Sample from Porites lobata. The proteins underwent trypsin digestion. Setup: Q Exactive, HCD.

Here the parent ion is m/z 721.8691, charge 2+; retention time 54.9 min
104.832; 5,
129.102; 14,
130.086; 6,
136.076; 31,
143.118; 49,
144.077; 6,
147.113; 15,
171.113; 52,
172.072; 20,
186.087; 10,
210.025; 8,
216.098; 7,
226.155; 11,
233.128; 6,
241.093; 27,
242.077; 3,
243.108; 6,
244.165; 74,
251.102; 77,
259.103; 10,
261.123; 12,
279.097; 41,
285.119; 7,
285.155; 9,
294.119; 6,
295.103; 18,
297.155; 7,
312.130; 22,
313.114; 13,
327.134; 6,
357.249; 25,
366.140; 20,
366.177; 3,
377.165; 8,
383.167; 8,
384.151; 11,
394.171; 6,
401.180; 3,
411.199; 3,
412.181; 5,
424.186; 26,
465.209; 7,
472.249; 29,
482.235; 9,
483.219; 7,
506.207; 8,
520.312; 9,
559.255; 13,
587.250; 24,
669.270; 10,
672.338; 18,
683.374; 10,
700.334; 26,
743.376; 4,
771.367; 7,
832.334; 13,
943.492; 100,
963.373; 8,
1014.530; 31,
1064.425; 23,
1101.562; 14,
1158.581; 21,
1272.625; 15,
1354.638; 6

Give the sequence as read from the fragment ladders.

Charge 2+ and m/z 721.8691 put the neutral mass of the precursor at 1441.724 Da.

The y ions, taken from the C-terminus, build up from water plus a proton (19.018):
y1 147.113: +128.095 = K
y2 244.165: +97.052 = P
y3 357.249: +113.084 = L/I
y4 520.312: +163.063 = Y
y5 683.374: +163.062 = Y
y7 943.492: +260.118 = maybe L/I + M(+15.99), or P + Y; order not shown
y8 1014.530: +71.038 = A
y9 1101.562: +87.032 = S
y10 1158.581: +57.019 = G
y11 1272.625: +114.044 = N
Going from the last y ion to the whole peptide (MH+): 170.11 = maybe A + V, or G + L/I; order not shown

b series read N-terminus first; origin at a proton (1.007):
b2 171.113: +170.106 = maybe A + V, or G + L/I; order not shown
b3 285.155: +114.042 = N

That gives [gap 170.106]NGSA[gap 260.118]YYLPK; these steps do not settle the rest. Each L may be isoleucine.

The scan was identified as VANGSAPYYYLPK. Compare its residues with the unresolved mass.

170.106 Da is VA, whose residues add up to 170.106.
260.118 Da is PY, whose residues add up to 260.116.
Peptide mass: 1441.724 Da (calculated).

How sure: 99%
Peak labels: 943.492 (y_7+), 244.165 (y_2+), 171.113 (b_2+), 143.118 (a_2+), 1014.530 (y_8+), 136.076 (immonium Y), 472.249 (y_7++), 241.093 (NGS-H2O internal), 424.186 (PYY internal), 700.334 (PYYYL internal), 357.249 (y_3+), 587.250 (PYYY internal), 1158.581 (y_10+), 172.072 (NG internal), 672.338 (y_12++), 147.113 (y_1+), 1272.625 (y_11+), 1101.562 (y_9+), 129.102 (y_1-H2O+), 261.123 (PY internal), 226.155 (y_2-H2O+), 683.374 (y_5+), 186.087 (AN internal), 259.103 (NGS internal), 520.312 (y_4+), 285.155 (b_3+), 482.235 (b_6-H2O+), 483.219 (b_6-NH3+), 216.098 (GSA internal), 144.077 (NG-CO internal), 130.086 (y_1-NH3+), 233.128 (PY-CO internal), 327.134 (YY internal), 243.108 (ANG internal), 412.181 (b_5-NH3+), 411.199 (b_5-H2O+)